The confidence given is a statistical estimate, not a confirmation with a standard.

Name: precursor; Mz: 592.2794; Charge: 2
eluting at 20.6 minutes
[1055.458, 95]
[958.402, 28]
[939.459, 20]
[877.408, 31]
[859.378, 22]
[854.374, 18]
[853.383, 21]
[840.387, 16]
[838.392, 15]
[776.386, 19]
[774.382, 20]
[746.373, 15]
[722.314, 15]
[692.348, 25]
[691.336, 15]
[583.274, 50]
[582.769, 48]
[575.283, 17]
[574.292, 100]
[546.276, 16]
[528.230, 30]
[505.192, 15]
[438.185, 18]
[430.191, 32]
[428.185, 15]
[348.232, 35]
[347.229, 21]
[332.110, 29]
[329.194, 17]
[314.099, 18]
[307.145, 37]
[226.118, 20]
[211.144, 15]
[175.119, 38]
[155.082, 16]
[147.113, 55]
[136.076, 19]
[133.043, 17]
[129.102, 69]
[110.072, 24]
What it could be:
#1 KPEYDIMC[+57.0215]K: confident, 99%
Modifications: carbamidomethylation on C8
Calculated mass: 1182.5413 Da
Matched intensity: 42%
Backbone bonds with an ion: 5 of 8
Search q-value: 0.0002
Cleavage: one end was not made by the enzyme
Peak identities:
129.102 y(1)-H2O
133.043 immonium C(cam)
136.076 immonium Y
147.113 y(1)
307.145 y(2)
438.185 y(3)
505.192 int. PEYD
528.230 y(8) 2+
583.274 prec-H2O 2+
746.373 b(6)
877.408 b(7)
958.402 y(7)
1055.458 y(8)

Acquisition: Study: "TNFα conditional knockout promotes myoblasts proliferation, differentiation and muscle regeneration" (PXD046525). Sample origin: Mus musculus. Peptides were generated by digestion with trypsin. Precursors were fragmented using HCD; instrument: Orbitrap Exploris 480.